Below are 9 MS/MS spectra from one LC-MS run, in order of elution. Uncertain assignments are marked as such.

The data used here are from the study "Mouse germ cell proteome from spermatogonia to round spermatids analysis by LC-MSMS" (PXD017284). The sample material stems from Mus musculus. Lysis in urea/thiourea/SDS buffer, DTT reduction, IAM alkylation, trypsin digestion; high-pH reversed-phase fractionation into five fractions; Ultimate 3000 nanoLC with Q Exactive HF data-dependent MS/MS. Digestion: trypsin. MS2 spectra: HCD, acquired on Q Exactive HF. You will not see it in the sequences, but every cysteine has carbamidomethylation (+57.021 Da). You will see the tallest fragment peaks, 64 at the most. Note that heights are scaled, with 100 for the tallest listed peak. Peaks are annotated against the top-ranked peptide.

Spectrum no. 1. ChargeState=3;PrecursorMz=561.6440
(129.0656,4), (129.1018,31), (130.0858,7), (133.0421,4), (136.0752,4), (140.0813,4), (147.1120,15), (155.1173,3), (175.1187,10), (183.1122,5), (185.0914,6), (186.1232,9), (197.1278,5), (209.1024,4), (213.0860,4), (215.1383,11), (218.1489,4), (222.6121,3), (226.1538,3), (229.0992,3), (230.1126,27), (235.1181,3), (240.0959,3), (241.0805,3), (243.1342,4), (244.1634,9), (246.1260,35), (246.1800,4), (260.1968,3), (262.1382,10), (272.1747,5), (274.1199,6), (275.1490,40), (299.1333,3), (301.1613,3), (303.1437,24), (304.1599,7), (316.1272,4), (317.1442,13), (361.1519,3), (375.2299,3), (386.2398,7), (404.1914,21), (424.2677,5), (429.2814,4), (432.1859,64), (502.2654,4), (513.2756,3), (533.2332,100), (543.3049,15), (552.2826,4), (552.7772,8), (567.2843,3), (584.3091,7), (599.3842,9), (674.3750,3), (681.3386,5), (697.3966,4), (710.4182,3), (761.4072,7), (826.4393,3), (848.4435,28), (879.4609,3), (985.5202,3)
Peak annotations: y1-H2O 129.10, y1 147.11, y2 244.16, y6 599.38, y1-NH3 130.09, b5 584.31, b6 697.40, y4 429.28, b4 513.28, y9 985.52, b5-NH3 567.28, y2-H2O 226.15, b7 826.44, y7-NH3 710.42
Peptide: KQQQALEEQGLGKPK via the M+1 peak
Assignment confidence: 90%
Other possibilities: n/a
PTMs: none
Intensity explained: 16%
Bond coverage: 8 of 14
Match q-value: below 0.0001

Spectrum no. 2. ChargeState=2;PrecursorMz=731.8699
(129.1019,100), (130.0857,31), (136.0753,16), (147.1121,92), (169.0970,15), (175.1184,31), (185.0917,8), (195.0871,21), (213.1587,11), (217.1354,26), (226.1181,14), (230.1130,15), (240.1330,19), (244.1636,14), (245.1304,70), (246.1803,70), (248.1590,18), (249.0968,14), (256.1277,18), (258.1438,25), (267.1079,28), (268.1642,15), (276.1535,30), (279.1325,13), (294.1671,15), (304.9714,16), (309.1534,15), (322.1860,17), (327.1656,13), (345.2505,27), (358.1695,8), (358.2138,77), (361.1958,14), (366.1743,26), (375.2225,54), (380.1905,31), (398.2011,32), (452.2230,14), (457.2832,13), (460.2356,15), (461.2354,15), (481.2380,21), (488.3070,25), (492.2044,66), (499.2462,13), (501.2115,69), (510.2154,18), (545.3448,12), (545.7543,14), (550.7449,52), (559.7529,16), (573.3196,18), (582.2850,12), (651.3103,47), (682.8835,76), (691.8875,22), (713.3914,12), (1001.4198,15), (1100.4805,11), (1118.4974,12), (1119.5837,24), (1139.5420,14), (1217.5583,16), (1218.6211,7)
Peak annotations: y1-H2O 129.10, y1 147.11, parent-H3PO4++ 682.88, y2 246.18, b9-H2O++ 501.21, b10-H2O++ 550.74, y1-NH3 130.09, b2-H2O 276.15, y3 345.25, b11-H3PO4 1119.58, b9++ 510.22, b11 1217.56, b10++ 559.75, b9-H2O 1001.42, b2 294.17, b9-H3PO4++ 461.24, b10 1118.50, b10-H2O 1100.48
Peptide: HRS(ph)GDALTTVVVK
Assignment confidence: 65%
Other possibilities: n/a

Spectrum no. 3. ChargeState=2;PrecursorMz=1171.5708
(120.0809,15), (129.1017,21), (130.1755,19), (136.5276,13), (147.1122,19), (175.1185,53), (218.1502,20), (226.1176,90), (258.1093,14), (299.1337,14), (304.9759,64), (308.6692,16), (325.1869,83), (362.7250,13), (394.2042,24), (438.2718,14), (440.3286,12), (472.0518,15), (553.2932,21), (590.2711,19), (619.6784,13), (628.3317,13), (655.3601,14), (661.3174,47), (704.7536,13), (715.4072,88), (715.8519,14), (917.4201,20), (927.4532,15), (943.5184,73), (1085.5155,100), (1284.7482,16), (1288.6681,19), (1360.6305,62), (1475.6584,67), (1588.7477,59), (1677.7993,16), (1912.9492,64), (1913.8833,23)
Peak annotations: y10 1085.52, int. PQV 325.19, y14 1475.66, y18 1912.95, y13 1360.63, y15 1588.75, y6 661.32, y1-H2O 129.10, int. PQVLN(deam) 553.29, y8 917.42, y2 218.15, y1 147.11, y5 590.27, int. PQVL 438.27
Peptide: LGSTAPQVLN(deam)TSSPAQQAENEAK
Assignment confidence: 90%
Other possibilities: n/a
PTMs: deamidation on N10
Precursor error: -5.4 ppm
Intensity explained: 48%
Bond coverage: 10 of 22
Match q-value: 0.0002

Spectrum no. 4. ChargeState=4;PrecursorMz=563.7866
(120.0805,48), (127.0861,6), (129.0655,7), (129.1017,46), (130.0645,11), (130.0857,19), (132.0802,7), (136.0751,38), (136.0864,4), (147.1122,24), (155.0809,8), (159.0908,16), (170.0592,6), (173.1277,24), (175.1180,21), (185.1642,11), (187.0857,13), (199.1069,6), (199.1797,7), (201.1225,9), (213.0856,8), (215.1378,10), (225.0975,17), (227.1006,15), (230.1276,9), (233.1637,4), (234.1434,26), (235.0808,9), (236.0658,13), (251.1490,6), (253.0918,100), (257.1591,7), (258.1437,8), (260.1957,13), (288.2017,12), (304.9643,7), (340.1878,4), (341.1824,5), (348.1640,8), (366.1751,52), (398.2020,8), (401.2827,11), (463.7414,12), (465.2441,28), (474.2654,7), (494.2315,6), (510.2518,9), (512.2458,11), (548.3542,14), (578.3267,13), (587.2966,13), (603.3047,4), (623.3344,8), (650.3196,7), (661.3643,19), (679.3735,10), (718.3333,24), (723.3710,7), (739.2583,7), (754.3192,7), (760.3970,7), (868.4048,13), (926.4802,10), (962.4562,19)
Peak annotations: b2 253.09, b3 366.18, imm. F 120.08, y1-H2O 129.10, b4 465.24, y1 147.11, int. TV-CO 173.13, y6 718.33, b6-H2O 661.36, y1-NH3 130.09, y8 962.46, a2 225.10, b5 578.33, int. LT 215.14, b6 679.37, int. TV 201.12, b2-H2O 235.08, b3-H2O 348.16, y2-NH3 258.14, int. GP 155.08, int. GPDK 398.20, int. PD 213.09, y4 474.27, y2-H2O 257.16, int. HI 251.15, int. GP-CO 127.09, int. PDK 341.18, b6++ 340.19, y5 603.30
Peptide: DHIVLTVGPDKNPFDEAQQK via the M+1 peak
Assignment confidence: 98%
Other possibilities: n/a
PTMs: none
Intensity explained: 59%
Bond coverage: 10 of 19
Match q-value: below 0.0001

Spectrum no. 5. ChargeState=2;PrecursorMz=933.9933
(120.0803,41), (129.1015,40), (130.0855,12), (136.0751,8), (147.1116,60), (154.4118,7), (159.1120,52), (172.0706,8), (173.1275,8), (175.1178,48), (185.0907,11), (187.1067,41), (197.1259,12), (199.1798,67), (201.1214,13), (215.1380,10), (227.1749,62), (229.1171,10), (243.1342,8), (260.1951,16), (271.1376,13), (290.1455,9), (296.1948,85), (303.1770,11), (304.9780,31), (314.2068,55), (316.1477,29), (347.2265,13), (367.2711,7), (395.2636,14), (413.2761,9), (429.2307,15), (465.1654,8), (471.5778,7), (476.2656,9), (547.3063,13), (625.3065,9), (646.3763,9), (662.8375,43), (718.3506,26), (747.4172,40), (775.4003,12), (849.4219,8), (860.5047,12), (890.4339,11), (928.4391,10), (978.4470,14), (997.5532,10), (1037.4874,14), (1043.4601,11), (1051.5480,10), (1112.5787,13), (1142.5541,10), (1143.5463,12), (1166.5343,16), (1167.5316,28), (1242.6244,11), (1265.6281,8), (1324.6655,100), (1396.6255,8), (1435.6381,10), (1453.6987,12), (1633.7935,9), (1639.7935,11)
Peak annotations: y12 1324.67, b3-H2O 296.19, a2 199.18, b2 227.17, y1 147.11, b3 314.21, int. SV-CO 159.11, y12++ 662.84, int. SV 187.11, y7 747.42, y1-H2O 129.10, int. SVE 316.15, y13-H2O++ 718.35, y2 260.20, int. LSVE 429.23, b4-H2O 395.26, y10 1112.58, y5 547.31, y3 347.23, int. LS 201.12, y1-NH3 130.09, y8 860.50, y13 1453.70, int. LT-H2O 197.13, y15 1639.79, int. VE 229.12, y9 997.55, int. LT 215.14, y4 476.27, y6 646.38, b4 413.28, int. LS-CO 173.13
Peptide: LLSVEPDDHLTVAESLK via the M+1 peak
Assignment confidence: 99%
Other possibilities: n/a
PTMs: none
Intensity explained: 68%
Bond coverage: 14 of 16
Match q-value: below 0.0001

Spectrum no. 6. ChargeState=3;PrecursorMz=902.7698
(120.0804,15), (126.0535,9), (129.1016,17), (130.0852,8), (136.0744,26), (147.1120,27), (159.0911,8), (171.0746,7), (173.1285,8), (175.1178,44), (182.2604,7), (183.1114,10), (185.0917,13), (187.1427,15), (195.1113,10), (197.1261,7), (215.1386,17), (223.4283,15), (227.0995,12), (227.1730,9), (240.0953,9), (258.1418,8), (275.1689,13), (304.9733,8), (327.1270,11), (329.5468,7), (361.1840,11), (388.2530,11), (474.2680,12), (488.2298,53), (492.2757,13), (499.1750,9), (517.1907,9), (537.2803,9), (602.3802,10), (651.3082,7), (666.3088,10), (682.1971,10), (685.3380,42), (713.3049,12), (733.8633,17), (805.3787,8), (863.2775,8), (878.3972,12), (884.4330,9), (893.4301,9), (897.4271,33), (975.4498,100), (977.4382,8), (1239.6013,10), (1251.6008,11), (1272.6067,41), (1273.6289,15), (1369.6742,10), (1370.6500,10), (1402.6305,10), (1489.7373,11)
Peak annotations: y9 975.45, y9++ 488.23, y1 175.12, y13++ 685.34, y12 1272.61, b10 897.43, y14++ 733.86, imm. F 120.08, int. PS 185.09, b8 713.30, y8 878.40, b14 1239.60, int. PP 195.11, y13 1369.67, y6 666.31, b6 517.19, b6-H2O 499.18, y5 537.28, int. PV 197.13
Peptide: AGSGEDPVLAPSGTPPPSIPPDETFGGR via the M+1 peak
Assignment confidence: 90%
Other possibilities: n/a
PTMs: none
Intensity explained: 52%
Bond coverage: 11 of 27
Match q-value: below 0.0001

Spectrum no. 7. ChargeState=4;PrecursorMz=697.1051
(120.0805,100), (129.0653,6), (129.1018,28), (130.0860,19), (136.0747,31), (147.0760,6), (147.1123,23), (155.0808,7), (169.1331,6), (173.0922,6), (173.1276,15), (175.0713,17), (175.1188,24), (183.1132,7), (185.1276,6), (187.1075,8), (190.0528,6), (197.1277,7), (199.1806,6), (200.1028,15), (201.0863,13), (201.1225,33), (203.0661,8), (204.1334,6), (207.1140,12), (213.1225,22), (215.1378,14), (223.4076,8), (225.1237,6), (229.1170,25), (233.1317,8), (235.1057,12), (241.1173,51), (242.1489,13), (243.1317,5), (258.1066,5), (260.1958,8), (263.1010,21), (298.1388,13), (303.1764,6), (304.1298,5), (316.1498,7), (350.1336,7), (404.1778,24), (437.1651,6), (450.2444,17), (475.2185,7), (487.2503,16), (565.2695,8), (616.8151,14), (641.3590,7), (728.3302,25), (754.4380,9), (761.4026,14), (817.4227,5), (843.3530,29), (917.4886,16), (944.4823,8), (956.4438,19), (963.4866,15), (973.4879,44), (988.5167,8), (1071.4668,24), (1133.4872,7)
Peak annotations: y9 973.49, y1-H2O 129.10, y1 147.11, y1-NH3 130.09, y9++ 487.25, b7 754.44, b6 641.36
Peptide: KGLQVDLQSDGAAAEDIVPSEQSLGQK via the M+2 peak
Assignment confidence: 60%
Other possibilities: n/a

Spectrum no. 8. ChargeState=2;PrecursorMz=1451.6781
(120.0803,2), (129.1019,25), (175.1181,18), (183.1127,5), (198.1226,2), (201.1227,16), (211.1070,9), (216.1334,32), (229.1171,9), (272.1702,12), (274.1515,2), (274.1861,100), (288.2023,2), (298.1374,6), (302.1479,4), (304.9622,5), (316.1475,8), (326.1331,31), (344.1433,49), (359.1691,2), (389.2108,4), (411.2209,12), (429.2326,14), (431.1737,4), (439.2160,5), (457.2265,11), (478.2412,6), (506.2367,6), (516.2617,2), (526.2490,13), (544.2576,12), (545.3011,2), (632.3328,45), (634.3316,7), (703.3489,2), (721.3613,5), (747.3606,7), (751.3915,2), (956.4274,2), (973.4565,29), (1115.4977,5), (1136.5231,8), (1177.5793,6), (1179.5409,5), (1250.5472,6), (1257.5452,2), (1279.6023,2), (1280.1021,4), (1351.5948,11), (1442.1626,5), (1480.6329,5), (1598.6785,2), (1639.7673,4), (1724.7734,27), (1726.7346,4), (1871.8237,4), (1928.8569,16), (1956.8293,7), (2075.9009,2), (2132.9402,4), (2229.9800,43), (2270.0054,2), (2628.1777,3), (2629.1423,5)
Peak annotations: y2 274.19, b3 344.14, y6 632.33, y20 2229.98, int. SK 216.13, b3-H2O 326.13, y9 973.46, y15 1724.77, y1 175.12, y17 1928.86, a2 201.12, a4 429.23, b5-H2O 526.25, b5 544.26, b4 457.23, y12 1351.59, b2 229.12, b2-H2O 211.11, a3 316.15, y10 1136.52, y7 747.36, int. PGFGF 506.24, b11 1177.58, y11 1250.55, b4-H2O 439.22, y21++ 1179.54, y20++ 1115.50, y13 1480.63, parent-H2O++ 1442.16, y23++ isotope 1280.10, y16 1871.82, int. PGF 302.15, y19 2132.94, y3 389.21, b24 2628.18, int. PGFG 359.17, y18 2075.90, y23++ 1279.60, b20 2270.01, imm. F 120.08, y5 545.30, a5 516.26, y9-NH3 956.43, b7-H2O 751.39, int. SK-H2O 198.12
Peptide: EVDISKPGFGFPFETNYPEDSGVDVR via the M+1 peak
Assignment confidence: 99%
Other possibilities: n/a
PTMs: none
Intensity explained: 83%
Bond coverage: 21 of 25
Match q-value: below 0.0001

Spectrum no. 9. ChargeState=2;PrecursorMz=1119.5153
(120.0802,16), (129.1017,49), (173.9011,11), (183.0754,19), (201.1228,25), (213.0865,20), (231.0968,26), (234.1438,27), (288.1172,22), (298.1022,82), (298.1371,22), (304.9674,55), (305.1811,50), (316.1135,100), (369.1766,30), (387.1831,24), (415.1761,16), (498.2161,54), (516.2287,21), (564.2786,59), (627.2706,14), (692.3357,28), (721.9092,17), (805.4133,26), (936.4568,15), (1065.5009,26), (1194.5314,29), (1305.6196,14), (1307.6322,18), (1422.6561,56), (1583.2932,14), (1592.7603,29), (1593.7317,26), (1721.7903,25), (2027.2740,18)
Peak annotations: b3 316.11, b3-H2O 298.10, y5 564.28, y12 1422.66, b5-H2O 498.22, y3 305.18, y1-H2O 129.10, y10 1194.53, y14 1592.76, y6 692.34, y2 234.14, y9 1065.50, int. TE 231.10, y7 805.41, int. VT 201.12, y15 1721.79, a4 387.18, a3 288.12, b5 516.23, int. TE-H2O 213.09, b2-H2O 183.08, y11 1307.63, b4 415.18, y8 936.46
Peptide: EADVTEGLDLEEMLQCVASK via the M+1 peak
Assignment confidence: 99%
Other possibilities: n/a
PTMs: only the fixed ones
Intensity explained: 78%
Bond coverage: 14 of 19
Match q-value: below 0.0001